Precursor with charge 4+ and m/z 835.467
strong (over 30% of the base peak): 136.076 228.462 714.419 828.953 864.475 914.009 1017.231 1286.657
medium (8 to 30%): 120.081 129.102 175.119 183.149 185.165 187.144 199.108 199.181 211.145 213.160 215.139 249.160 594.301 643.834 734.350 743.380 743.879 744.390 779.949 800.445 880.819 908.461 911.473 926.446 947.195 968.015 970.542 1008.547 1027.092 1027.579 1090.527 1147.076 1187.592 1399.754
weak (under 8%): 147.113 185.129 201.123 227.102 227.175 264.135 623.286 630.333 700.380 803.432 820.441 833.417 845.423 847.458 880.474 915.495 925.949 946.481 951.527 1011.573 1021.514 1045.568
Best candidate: KLLELMENTDVIIVAGGDGTLQEVVTGVLRR
Confidence: probable
Elemental formula: C145H252N40O47S | Calculated monoisotopic mass: 3337.8279 Da | Intensity explained: 49% | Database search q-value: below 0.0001 | Organism: Homo sapiens | Residues the ladder does not order: K1-D10, G17-D18, G19-R30
Marked peaks: y1 +R = 175.119; y13^2+ = 714.419; y15^2+ +GD = 800.445; y16^2+ +G = 828.953; y17^2+ +A = 864.475; y18^2+ +V = 914.009; y19^2+ +I = 970.542; y20^2+ +I = 1027.092; b10 = 1187.592; b10^2+ = 594.301; b11 +V = 1286.657; b11^2+ = 643.834; b12 +I = 1399.754; b12^2+ = 700.380; y16-NH3^2+ = 820.441; int(VI-CO) = 185.165; int(TL-CO) = 187.144; int(LL-CO) = 199.181; int(VT) = 201.123; int(VI) = 213.160; int(TL) = 215.139; int(LL) = 227.175

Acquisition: Source species: Homo sapiens. Sample conditions: strain: HEK-293T; material: nuclear extract; extract: mNeonGreen-Trap immunoprecipitation. Digestion protease: trypsin. Note that the data were acquired on Orbitrap Exploris 480 with HCD fragmentation.